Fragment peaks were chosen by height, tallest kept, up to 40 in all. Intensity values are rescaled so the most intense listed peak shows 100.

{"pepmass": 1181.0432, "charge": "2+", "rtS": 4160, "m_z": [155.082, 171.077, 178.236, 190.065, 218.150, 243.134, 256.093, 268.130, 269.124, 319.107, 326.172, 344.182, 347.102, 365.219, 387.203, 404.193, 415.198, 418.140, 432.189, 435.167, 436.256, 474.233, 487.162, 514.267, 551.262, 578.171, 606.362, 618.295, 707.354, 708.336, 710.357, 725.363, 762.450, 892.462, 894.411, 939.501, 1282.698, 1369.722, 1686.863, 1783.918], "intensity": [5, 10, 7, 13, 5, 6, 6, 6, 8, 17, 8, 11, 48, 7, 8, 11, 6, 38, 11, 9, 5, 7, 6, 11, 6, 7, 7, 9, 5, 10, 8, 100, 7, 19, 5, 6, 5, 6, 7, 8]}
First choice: [+57.0215]-C[+57.0215]EAC[+57.0215]PPGYSGPTHQGVGLAFAK
Confidence in the match: moderate, 70%
Alternative assignments: something else [very low, 30%]
Interpreted peaks: 347.10 [b2] | 418.14 [b3] | 892.46 [y18^2+] | 319.11 [a2] | 190.07 [a1] | 1783.92 [y18] | 365.22 [y3] | 762.45 [y8] | 578.17 [b4] | 606.36 [y6] | 1686.86 [y17] | 415.20 [internal PPGY] | 1369.72 [y14] | 1282.70 [y13] | 436.26 [y4] | 155.08 [internal PG] | 218.15 [y2]

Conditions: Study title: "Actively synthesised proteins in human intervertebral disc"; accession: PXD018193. The sample derives from Homo sapiens. The study examines newly synthesised proteins in human intervertebral disc tissue to compare young (scoliosis surgery) and aged degenerated discs. Nucleus pulposus and annulus fibrosus explants were cultured ex vivo with heavy arginine and lysine so that only newly made proteins carry the label. Sample conditions: material: annulus fibrosus; clinical group: adolescent idiopathic scoliosis (young, non-degenerated); treatment: ex vivo explant culture with heavy arginine and lysine in hypoxia (1% oxygen); time: 7 days; medium: arginine- and lysine-free alpha-MEM with 10% dialysed FBS, Arg6 and Lys4. The digest was prepared with trypsin. The instrument was Orbitrap Fusion Lumos, and the fragmentation method was HCD.